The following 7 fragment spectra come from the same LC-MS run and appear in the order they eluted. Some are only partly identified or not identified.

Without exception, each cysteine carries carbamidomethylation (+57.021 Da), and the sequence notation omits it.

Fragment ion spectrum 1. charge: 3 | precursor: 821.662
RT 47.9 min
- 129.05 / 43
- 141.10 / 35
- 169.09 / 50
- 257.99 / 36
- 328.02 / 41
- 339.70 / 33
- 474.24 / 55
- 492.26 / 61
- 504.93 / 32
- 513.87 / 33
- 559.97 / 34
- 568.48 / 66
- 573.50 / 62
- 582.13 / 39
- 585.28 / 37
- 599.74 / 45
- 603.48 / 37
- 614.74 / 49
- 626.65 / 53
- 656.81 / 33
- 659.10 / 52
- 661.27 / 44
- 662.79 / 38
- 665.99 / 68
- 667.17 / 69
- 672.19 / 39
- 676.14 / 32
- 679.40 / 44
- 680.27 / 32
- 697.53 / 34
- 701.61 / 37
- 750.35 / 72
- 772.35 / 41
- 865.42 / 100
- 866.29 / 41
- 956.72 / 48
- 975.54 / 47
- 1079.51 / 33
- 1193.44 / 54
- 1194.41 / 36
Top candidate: ANSTKS(+79.97)ENNDQNDVDEESEEK selected as M+1 [0.30]; ANS(+79.97)TKSENNDQNDVDEESEEK selected as M+1 [0.30]; ANST(+79.97)KSENNDQNDVDEESEEK selected as M+1 [0.25]
Too few site-determining ions to place the modification firmly.
Protein: Binder of USO1 and GRH1 protein 1 (BUG1, Q12191)
Labelled peaks, taking the likeliest candidate: {"y1-H2O": 129.05, "y4": 492.26, "b9^2": 513.87, "y11^2": 661.27, "y6": 750.35, "y7": 865.42, "y7 isotope": 866.29, "y9": 1079.51, "y10": 1193.44, "y10 isotope": 1194.41}

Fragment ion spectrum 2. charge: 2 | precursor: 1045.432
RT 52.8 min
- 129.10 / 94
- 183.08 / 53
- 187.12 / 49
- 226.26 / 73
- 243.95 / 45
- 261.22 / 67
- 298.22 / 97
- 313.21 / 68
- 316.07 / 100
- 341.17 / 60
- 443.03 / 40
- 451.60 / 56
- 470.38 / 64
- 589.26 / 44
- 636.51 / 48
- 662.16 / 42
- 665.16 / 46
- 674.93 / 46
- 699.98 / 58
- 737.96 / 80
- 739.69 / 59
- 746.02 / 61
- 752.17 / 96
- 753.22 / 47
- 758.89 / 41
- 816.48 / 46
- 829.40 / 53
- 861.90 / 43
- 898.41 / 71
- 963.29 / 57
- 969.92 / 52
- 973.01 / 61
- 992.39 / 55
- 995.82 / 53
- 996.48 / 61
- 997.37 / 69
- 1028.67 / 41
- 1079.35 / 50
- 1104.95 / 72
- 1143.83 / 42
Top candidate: EADAT(+79.97)PDDDRSSISSNSNK selected as M+1 [0.40]; EADATPDDDRSSISSNS(+79.97)NK selected as M+1 [0.10]; EADATPDDDRS(+79.97)SISSNSNK selected as M+1 [0.10]; EADATPDDDRSSISS(+79.97)NSNK selected as M+1 [0.10]
Too few site-determining ions to place the modification firmly.
Labelled peaks, taking the likeliest candidate: {"y1-H2O": 129.10, "b2-H2O": 183.08, "y2": 261.22, "b3": 316.07, "b5-H3PO4": 470.38, "y6": 636.51, "b6": 665.16, "parent-H3PO4^2": 995.82, "y10": 1079.35}

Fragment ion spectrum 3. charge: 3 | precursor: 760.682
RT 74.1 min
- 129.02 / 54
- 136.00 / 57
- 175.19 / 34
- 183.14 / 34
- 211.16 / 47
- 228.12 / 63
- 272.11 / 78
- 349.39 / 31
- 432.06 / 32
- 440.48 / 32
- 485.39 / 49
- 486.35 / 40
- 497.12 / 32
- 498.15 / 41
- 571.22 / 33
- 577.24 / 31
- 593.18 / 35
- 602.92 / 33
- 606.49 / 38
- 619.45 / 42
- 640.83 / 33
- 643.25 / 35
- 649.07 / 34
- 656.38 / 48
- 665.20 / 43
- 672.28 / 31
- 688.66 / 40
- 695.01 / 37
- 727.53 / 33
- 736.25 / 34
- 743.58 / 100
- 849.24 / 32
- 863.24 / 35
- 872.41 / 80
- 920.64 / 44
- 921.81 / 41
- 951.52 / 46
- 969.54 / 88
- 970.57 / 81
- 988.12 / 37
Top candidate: INNPHEGHDS(+79.97)EPESSALIPR selected as M+1 [0.90]
PTMs: phosphorylation on S10
Elemental formula: C92H144N29O37P
Protein: Pre-mRNA-processing ATP-dependent RNA helicase PRP5 (PRP5, A6ZLH6)
Labelled peaks: {"y1": 175.19, "b2": 228.12, "y2": 272.11, "y6": 656.38, "parent-H3PO4^3": 727.53, "y8": 872.41, "y9": 969.54}

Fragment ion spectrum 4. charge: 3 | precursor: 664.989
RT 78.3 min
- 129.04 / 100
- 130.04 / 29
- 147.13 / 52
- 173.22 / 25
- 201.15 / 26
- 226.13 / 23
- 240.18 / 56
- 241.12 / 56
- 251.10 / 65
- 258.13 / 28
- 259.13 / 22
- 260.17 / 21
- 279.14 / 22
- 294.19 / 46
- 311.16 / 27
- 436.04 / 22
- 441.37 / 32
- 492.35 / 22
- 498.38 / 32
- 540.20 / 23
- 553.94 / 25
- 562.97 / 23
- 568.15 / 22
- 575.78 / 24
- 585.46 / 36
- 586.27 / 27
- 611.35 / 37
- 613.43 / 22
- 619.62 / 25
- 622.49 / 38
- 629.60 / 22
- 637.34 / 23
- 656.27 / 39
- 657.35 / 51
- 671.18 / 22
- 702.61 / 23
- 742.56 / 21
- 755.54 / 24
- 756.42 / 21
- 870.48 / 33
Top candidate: KRSDVS(+79.97)QNQNVASGFFK selected as M+1 [0.75]; KRS(+79.97)DVSQNQNVASGFFK selected as M+1 [0.20]
Too few site-determining ions to place the modification firmly.
Protein: Serine/threonine-protein kinase KSP1 (KSP1, P38691)
Labelled peaks, taking the likeliest candidate: {"y1-H2O": 129.04, "y1": 147.13, "y2": 294.19, "y3": 441.37, "y4 or b8^2": 498.38, "y5": 585.46, "b10^2": 619.62, "y6": 656.27, "y7": 755.54}

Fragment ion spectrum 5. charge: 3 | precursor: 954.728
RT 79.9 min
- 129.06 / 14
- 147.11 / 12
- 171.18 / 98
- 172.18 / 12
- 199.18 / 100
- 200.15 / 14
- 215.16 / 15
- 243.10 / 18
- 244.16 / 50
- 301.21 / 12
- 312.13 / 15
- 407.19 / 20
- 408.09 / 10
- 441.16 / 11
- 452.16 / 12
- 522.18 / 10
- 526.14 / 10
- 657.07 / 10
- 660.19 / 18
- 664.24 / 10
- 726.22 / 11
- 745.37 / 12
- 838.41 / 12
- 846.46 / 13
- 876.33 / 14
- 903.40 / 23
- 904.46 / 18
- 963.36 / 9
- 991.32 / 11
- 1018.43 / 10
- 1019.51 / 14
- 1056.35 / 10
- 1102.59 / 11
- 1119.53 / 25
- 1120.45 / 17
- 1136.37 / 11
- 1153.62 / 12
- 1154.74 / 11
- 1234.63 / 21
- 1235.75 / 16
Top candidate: VVIESNNS(+79.97)DDESMQDTN(+0.98)GTSNHYPK [0.90]
PTMs: phosphorylation on S8 and deamidation on N17
Elemental formula: C112H173N32O52PS
Protein: Tyrosine-protein phosphatase CDC14 (CDC14, Q00684)
Labelled peaks: {"y1-H2O": 129.06, "y1": 147.11, "a2": 171.18, "b2": 199.18, "y2": 244.16, "b3": 312.13, "y3": 407.19, "b4": 441.16, "y8^2": 452.16, "y6": 745.37, "y7": 846.46, "y8": 903.40, "y9": 1018.43, "y10": 1119.53, "y10 isotope": 1120.45, "b10-NH3": 1136.37, "y11": 1234.63, "y11 isotope": 1235.75}

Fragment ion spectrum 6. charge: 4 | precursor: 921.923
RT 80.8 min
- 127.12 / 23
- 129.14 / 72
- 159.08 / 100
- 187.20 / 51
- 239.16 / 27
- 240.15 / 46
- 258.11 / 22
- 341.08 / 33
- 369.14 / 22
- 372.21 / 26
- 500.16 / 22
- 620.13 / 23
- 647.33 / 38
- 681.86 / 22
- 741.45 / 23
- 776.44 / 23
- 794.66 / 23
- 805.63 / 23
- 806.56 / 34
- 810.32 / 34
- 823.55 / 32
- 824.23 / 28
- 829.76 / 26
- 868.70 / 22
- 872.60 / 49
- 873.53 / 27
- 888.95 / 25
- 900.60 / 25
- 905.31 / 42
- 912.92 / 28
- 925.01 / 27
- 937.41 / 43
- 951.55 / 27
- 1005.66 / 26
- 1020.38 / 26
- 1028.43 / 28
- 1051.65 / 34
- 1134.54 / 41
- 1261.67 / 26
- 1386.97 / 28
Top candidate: SVLEEQKPSMELINDKSS(+79.97)PENNNDEETNREK selected as M+1 [0.75]; SVLEEQKPSMELINDKS(+79.97)SPENNNDEETNREK selected as M+1 [0.10]
Too few site-determining ions to place the modification firmly.
Protein: Silent chromatin protein ESC1 (ESC1, Q03661)
Labelled peaks, taking the likeliest candidate: {"y1-H2O": 129.14, "a2": 159.08, "b2": 187.20, "y2-H2O": 258.11, "b9^2": 500.16, "y5": 647.33, "y11^2": 681.86, "y6": 776.44, "b23^3": 888.95, "y7": 905.31, "y24-H3PO4^3 or y23^3": 925.01, "y16-H3PO4^2 or b25-H3PO4^3": 937.41, "y24-H2O^3": 951.55, "y8": 1020.38, "y18-H3PO4^2": 1051.65, "y9": 1134.54, "y23^2 or y24-H3PO4^2": 1386.97}

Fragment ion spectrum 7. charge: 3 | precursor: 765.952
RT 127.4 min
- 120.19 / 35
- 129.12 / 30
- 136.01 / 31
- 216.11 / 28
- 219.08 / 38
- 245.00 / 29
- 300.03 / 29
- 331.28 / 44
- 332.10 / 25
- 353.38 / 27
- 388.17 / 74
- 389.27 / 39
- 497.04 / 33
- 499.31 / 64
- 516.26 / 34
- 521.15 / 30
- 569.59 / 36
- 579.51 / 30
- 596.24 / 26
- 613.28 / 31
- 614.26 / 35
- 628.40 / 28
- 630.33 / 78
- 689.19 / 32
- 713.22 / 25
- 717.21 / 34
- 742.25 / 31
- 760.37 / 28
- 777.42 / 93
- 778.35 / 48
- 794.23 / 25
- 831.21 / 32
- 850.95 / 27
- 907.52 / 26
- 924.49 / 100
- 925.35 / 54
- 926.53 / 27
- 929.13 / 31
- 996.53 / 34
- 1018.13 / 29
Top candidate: FADS(+79.97)DS(+79.97)EDESQFFNQGPSK selected as M+1 [0.40]; FADSDS(+79.97)EDES(+79.97)QFFNQGPSK selected as M+1 [0.30]; FADS(+79.97)DSEDES(+79.97)QFFNQGPSK selected as M+1 [0.20]
Too few site-determining ions to place the modification firmly.
Protein: Eisosome protein SEG1 (SEG1, Q04279)
Labelled peaks, taking the likeliest candidate: {"imm F": 120.19, "y1-H2O": 129.12, "y2-H2O": 216.11, "b2": 219.08, "y3": 331.28, "y4": 388.17, "y5": 516.26, "b10-H2O^2 or y6-NH3": 613.28, "y6": 630.33, "y7": 777.42, "y7 isotope": 778.35, "y8-NH3": 907.52, "y8": 924.49, "y8 isotope": 925.35}

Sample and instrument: Sample: Saccharomyces cerevisiae. The peptides come from proteins digested with trypsin. MS used: Orbitrap Fusion Lumos. Expect fragment mass errors of up to 0.5 m/z.